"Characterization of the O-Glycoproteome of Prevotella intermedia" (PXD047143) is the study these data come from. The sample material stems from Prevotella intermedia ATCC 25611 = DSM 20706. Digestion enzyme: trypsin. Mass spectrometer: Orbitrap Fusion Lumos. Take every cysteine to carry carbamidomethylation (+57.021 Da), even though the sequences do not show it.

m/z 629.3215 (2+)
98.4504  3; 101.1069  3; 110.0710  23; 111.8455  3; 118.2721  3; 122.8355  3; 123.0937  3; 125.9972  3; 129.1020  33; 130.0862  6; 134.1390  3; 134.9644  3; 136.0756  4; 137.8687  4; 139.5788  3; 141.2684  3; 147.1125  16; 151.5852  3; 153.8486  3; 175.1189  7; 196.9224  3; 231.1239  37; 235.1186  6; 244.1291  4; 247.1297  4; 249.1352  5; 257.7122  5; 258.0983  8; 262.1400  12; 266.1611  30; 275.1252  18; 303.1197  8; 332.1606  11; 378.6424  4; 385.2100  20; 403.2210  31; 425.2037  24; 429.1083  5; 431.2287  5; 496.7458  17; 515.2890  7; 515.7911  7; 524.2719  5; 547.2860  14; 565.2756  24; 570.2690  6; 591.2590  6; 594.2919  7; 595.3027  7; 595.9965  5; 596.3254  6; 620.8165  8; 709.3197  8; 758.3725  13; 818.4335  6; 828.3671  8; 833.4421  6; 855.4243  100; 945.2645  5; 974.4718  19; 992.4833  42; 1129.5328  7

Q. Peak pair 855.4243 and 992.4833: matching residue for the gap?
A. Peak-to-peak difference 137.0590; matches histidine (H), residue mass 137.0589.

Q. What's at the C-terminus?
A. Lysine [K].

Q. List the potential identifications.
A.
1. KHHPYAVYDK | 99%

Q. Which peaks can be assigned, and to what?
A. {"a1": 101.11, "immonium H": 110.07, "y1-H2O": 129.10, "y1-NH3": 130.09, "immonium Y": 136.08, "y1": 147.11, "int HP": 235.12, "y2-H2O": 244.13, "int HH-CO": 247.13, "b2-NH3": 249.14, "y2": 262.14, "b2": 266.16, "int HH": 275.13, "int PYA": 332.16, "b3-H2O": 385.21, "b3": 403.22, "y3": 425.20, "int PYAV": 431.23, "y8(2+)": 496.75, "y4": 524.27, "y9(2+)": 565.28, "int PYAVY": 594.29, "int PYAVYD": 709.32, "y6": 758.37, "b7": 833.44, "y7": 855.42, "y8-H2O": 974.47, "y8": 992.48, "y9": 1129.53}

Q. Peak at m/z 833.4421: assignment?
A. m/z 833.4421 is labelled b7, which refers to the first 7 residues (KHHPYAV), charge 1+.

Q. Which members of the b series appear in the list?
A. b2, b3 and b7.

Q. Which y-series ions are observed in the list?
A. y1, y2, y3, y4, y6, y7, y8 and y9.